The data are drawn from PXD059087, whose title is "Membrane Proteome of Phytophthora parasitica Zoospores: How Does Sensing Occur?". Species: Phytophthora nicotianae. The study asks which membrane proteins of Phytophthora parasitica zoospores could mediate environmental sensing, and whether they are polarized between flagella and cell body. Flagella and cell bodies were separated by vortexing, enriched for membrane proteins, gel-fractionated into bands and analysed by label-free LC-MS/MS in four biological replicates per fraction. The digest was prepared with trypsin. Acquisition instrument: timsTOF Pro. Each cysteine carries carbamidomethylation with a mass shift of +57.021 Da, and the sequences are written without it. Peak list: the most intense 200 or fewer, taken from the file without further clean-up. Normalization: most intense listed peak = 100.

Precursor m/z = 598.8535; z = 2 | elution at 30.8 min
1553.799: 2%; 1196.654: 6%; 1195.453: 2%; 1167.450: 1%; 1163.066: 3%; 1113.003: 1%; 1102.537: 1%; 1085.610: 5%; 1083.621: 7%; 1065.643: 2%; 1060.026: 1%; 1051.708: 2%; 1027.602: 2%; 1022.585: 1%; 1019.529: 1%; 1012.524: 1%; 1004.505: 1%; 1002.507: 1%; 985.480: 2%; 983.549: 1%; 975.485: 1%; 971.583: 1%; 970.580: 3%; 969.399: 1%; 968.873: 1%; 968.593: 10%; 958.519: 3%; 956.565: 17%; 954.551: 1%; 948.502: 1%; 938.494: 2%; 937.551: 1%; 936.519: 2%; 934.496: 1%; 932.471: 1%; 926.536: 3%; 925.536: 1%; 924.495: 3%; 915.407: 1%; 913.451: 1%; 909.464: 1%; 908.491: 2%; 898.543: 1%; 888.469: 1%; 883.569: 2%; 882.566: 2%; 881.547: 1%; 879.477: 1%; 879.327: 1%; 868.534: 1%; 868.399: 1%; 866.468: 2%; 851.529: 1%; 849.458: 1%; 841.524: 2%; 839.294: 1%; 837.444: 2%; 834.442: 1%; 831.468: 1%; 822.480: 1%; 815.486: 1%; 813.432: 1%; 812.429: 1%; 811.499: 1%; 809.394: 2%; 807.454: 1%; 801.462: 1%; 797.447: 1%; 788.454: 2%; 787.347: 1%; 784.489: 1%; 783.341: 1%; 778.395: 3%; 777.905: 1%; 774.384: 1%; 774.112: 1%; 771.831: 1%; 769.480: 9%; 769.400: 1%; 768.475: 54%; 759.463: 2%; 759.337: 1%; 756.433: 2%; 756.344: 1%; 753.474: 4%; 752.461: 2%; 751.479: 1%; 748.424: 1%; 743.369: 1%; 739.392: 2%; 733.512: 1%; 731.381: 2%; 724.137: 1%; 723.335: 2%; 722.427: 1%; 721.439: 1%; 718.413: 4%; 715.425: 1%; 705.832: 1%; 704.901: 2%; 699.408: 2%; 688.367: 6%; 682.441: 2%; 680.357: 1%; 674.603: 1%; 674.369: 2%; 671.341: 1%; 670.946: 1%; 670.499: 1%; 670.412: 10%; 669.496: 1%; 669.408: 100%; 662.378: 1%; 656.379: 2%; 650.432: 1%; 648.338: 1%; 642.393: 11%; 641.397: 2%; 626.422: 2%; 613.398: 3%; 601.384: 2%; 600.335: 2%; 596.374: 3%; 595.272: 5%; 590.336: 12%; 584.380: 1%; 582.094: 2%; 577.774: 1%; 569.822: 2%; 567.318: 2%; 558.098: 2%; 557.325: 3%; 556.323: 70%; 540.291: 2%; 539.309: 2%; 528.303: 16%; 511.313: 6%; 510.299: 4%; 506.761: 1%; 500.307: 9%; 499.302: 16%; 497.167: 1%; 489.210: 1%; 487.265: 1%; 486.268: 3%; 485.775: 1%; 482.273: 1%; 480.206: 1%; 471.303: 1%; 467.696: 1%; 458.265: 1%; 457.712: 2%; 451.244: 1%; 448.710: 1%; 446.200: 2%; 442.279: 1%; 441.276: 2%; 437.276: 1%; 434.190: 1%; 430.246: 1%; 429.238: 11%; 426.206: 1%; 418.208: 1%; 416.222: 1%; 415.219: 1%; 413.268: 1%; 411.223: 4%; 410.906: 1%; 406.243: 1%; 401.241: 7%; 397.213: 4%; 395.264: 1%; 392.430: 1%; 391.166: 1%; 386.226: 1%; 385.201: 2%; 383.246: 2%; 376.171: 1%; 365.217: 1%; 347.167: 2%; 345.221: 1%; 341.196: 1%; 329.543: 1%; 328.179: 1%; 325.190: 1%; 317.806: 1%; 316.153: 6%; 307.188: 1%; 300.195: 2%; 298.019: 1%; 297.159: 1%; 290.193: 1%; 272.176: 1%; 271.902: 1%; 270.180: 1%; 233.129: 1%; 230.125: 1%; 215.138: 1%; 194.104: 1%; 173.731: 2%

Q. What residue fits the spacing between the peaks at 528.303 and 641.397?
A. Observed difference: 113.094. Matching residue: leucine or isoleucine (L/I). Residue mass: 113.084.

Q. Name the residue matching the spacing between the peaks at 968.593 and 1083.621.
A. Here the gap is 115.028, a match for aspartate (D) with its residue mass of 115.027.

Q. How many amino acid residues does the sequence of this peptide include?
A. 12 residues long.

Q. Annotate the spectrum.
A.
m/z 345.221: y3
m/z 499.302: y5
m/z 556.323: y6
m/z 669.408: y7
m/z 768.475: y8
m/z 881.547: y9
m/z 441.276: y9^2
m/z 968.593: y10
m/z 1083.621: y11
m/z 316.153: b3
m/z 429.238: b4
m/z 528.303: b5
m/z 641.397: b6
m/z 1022.585: b11
m/z 482.273: y5-NH3
m/z 411.223: b4-H2O
m/z 510.299: b5-H2O
m/z 401.241: a4
m/z 500.307: a5
m/z 613.398: a6
m/z 590.336: parent-NH3^2
m/z 270.180: int VIG
m/z 300.195: int SLV
m/z 325.190: int IGPG
m/z 415.219: int DSLV
m/z 416.222: int DSLV M+1
m/z 557.325: y6 M+1
m/z 670.412: y7 M+1
m/z 769.480: y8 M+1

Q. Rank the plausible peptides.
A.
#1 LDSLVIGPGLGR - 99%